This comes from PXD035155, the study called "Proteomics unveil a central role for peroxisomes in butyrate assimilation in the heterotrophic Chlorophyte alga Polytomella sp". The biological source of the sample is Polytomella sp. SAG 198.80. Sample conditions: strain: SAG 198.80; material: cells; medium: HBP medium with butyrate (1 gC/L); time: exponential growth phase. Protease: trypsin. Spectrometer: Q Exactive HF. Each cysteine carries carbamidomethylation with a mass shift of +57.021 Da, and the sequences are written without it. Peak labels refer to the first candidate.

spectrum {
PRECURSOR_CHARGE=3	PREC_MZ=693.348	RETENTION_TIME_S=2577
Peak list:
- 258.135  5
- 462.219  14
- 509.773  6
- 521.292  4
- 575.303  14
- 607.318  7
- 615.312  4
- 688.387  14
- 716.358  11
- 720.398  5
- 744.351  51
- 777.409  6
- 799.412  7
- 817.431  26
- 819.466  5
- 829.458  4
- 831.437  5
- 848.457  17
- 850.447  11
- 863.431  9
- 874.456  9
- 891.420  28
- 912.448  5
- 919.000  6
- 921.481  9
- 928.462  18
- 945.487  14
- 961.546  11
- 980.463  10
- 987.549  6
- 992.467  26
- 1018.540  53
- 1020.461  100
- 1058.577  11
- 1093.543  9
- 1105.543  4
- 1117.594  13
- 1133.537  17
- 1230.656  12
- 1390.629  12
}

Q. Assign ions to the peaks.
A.
  462.22 y_4
  575.30 y_5 +L
  688.39 y_6 +L
  817.43 y_7 +E
  945.49 y_8 +Q
  1058.58 y_9 +L
  615.31 b_5
  744.35 b_6 +E
  891.42 b_7 +F
  1020.46 b_8 +E
  1133.54 b_9 +L
  799.41 y_7-H2O
  928.46 y_8-NH3
  716.36 a_6
  863.43 a_7
  992.47 a_8

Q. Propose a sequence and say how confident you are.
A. RLEESEFELQELLGEEK
Match confidence: very high, 99%
Further peaks fit a co-eluting peptide: LQDIGLHAIVPASELLSSSK (3+), giving y_5 521.29, b_8 848.46, y_8 850.45, b_9 961.55, y_10 1018.54